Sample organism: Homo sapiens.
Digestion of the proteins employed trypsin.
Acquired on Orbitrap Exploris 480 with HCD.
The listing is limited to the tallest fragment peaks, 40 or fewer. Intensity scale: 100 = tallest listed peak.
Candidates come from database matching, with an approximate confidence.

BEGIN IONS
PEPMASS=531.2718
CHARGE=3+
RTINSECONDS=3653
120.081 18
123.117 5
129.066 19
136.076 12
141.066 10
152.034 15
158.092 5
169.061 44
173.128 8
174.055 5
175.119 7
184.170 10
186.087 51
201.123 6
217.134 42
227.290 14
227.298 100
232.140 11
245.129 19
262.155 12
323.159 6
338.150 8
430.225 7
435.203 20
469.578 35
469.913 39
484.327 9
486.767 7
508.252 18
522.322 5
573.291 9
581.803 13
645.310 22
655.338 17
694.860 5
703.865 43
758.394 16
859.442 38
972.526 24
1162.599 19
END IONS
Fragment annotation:
mz,ion
175.119,y1
232.140,y2
508.252,y4
645.310,y5
323.159,y5^2
758.394,y6
859.442,y7
430.225,y7^2
972.526,y8
486.767,y8^2
1162.599,y9
581.803,y9^2
655.338,y10^2
703.865,y11^2
469.578,y11^3
186.087,b2
573.291,y9-NH3^2
694.860,y11-H2O^2
169.061,b2-NH3
158.092,a2
217.134,PF-CO internal
245.129,PF internal
338.150,FW(kyn) internal
435.203,PFW(kyn) internal
120.081,imm F
469.913,y11^3 isotope
Possible sequences:
1. GQPFW(kyn)LTLHFEGR	0.90
Modified residues: oxidation to kynurenine on W5; Protein match: Protein-glutamine gamma-glutamyltransferase 2 (TGM2, P21980); Protein's organism: Homo sapiens; Order taken from the database: G1-Q2, F10-E11